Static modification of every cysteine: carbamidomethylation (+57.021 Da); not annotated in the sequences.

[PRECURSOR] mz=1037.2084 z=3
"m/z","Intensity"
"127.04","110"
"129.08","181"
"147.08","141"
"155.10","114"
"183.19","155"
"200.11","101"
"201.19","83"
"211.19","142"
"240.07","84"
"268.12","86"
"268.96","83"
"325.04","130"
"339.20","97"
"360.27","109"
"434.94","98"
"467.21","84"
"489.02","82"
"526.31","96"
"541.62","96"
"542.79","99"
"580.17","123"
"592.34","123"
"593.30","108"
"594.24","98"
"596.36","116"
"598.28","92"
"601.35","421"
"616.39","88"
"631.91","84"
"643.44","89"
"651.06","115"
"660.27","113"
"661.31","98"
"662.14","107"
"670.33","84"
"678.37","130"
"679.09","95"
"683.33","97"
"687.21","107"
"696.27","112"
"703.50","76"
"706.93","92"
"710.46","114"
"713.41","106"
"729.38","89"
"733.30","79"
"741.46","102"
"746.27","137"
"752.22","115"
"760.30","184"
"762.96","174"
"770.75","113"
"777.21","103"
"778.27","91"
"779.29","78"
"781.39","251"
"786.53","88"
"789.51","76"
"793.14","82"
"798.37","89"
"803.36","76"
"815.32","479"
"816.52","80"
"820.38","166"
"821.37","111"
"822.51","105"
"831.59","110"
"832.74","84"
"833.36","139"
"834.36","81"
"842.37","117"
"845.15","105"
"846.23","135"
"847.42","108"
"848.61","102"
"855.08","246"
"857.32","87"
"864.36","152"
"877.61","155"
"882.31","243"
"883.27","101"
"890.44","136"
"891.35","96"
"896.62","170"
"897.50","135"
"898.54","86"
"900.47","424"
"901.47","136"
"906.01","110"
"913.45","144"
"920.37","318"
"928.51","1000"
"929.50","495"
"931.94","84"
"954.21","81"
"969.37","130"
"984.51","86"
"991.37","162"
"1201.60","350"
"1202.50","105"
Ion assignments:
* 147.08 = y1
* 360.27 = y4
* 746.27 = y7
* 833.36 = y8
* 920.37 = y9
* 991.37 = y10
* 1201.60 = y12
* 601.35 = y12++
* 616.39 = b6
* 815.32 = b8
* 928.51 = b9
* 855.08 = b17++
* 129.08 = y1-H2O
* 200.11 = y2-H2O
* 670.33 = b7-NH3
* 798.37 = b8-NH3
* 900.47 = a9
* 598.28 = b6-H2O or b12++
* 834.36 = y8 M+1
* 929.50 = b9 M+1
* 1202.50 = y12 M+1
Likeliest peptide: LRGTTSAQLPGLAQENATVPIASSQEEAAAK [99%]
Theoretical neutral mass: 3108.6051 Da | Precursor error: -0.6 ppm | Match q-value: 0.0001 | Organism: Mus musculus | Measured neutral mass: 3108.603 Da

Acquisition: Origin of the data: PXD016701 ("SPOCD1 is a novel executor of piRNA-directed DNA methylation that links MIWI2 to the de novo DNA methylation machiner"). The specimen is from Mus musculus. Sample conditions: material: foetal testis; time: embryonic day 16.5; genotype: Spocd1 HA-tagged (Spocd1HA/+); treatment: benzonase; extract: anti-HA immunoprecipitation. The proteins underwent trypsin digestion. How were the spectra acquired? On Orbitrap Fusion Lumos, using HCD. Fragment tolerance: 0.5 m/z.